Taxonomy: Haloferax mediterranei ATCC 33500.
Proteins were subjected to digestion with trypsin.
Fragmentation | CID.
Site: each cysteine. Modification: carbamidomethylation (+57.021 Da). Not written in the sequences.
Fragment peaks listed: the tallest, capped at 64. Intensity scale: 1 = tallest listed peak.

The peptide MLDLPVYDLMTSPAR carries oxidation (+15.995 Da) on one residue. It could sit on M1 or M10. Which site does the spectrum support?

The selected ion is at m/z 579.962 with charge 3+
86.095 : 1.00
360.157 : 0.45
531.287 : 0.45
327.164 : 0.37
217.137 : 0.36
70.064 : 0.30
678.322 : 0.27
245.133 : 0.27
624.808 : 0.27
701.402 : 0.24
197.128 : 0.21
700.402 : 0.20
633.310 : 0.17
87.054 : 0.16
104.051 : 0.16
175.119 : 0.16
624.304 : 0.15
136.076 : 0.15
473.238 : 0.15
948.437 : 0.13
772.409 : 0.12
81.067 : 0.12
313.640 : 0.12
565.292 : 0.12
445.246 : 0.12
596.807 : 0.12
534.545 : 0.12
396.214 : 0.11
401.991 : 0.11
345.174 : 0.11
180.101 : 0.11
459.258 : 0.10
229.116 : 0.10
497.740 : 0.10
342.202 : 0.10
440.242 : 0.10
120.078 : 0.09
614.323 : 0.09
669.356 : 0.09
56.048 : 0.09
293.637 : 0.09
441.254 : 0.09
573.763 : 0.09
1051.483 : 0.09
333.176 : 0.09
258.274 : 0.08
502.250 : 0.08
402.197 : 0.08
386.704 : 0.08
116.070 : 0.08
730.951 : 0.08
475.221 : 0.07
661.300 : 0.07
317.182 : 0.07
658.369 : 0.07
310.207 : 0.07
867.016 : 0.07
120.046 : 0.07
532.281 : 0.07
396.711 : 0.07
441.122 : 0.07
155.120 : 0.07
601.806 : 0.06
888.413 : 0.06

Ion(s) b2 at 245.133, b3 at 360.157 and y6 at 678.322: match for M10, no match for M1. It is on M10, making the peptide MLDLPVYDLM[+15.9949]TSPAR.

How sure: 90%
Ions assigned: 175.119: y1 | 531.287: y5 | 678.322: y6 | 396.214: y7(2+) | 633.310: y11(2+) | 245.133: b2 | 360.157: b3 | 473.238: b4 | 669.356: b6 | 614.323: y6-64 | 661.300: y6-17 | 888.413: y8-18 | 1051.483: y9-18 | 624.304: y11-18(2+) | 624.808: y11-17(2+) | 217.137: a2 | 445.246: a4 | 197.128: internal-PV | 229.116: internal-LD | 342.202: internal-LDL | 70.064: imm(P) | 86.095: imm(L/I) | 104.051: imm(M) | 136.076: imm(Y)